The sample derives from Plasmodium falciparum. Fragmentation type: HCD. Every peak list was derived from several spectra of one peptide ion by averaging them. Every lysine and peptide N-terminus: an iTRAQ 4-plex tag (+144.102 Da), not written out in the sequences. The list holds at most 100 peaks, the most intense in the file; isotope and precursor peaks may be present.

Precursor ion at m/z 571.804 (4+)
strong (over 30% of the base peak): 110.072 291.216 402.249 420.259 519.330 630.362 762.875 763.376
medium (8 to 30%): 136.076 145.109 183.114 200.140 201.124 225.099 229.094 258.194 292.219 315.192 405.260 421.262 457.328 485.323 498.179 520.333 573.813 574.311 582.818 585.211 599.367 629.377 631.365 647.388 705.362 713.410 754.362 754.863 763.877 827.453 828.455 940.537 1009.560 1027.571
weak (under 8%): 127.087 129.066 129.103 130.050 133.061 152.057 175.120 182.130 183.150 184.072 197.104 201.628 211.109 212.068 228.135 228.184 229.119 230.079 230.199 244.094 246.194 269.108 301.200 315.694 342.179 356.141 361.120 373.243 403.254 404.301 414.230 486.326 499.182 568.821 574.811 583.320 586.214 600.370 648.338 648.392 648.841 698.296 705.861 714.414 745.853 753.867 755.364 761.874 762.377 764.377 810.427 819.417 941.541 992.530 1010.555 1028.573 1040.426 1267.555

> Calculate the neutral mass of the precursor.
The neutral mass is 2283.187 Da, from (m/z − 1.00728) × 4.

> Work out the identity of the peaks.
- Imm-H, 110.072
- whole tag, 145.109
- internal IS-H2O, 183.114
- internal SH-CO, 197.104
- internal NI-CO, 200.140
- internal IS, 201.124
- internal SH, 225.099
- internal NI, 228.135
- internal NN, 229.094
- internal DI, 229.119
- internal ND, 230.079
- a1, 230.199
- b1, 258.194
- internal HM, 269.108
- y1, 291.216
- y1 isotope, 292.219
- y4-H2O++, 315.192
- y4-H2O++ isotope, 315.694
- internal NIN, 342.179
- internal SHM, 356.141
- internal MND, 361.120
- y2-H2O, 402.249
- y2-H2O isotope, 403.254
- y2, 420.259
- y2 isotope, 421.262
- a3, 457.328
- b3, 485.323
- b3 isotope, 486.326
- internal HMND, 498.179
- internal HMND isotope, 499.182
- y3, 519.330
- y3 isotope, 520.333
- b9-H2O++, 573.813
- b9-H2O++ isotope, 574.311
- b9-H2O++ 2nd isotope, 574.811
- b9++, 582.818
- b9++ isotope, 583.320
- b4, 599.367
- b4 isotope, 600.370
- y4-H2O, 629.377
- y4-NH3, 630.362
- y4-NH3 isotope, 631.365
- y4, 647.388
- b10++, 648.338
- y4 isotope, 648.392
- b10++ isotope, 648.841
- b11++, 705.362
- b11++ isotope, 705.861
- b5, 713.410
- b5 isotope, 714.414
- b12-H2O++, 753.867
- b12-NH3++, 754.362
- b12-NH3++ isotope, 754.863
- b12-NH3++ 2nd isotope, 755.364
- b12++, 762.875
- b12++ isotope, 763.376
- b12++ 2nd isotope, 763.877
- b12++ 3rd isotope, 764.377
- b6-NH3, 810.427
- b13++, 819.417
- b6, 827.453
- b6 isotope, 828.455
- b7, 940.537
- b7 isotope, 941.541
- b8-H2O, 1009.560
- b8-H2O isotope, 1010.555
- b8, 1027.571
- b8 isotope, 1028.573

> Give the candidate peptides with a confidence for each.
ININNNISHMNDIQVEK (confidence 0.99)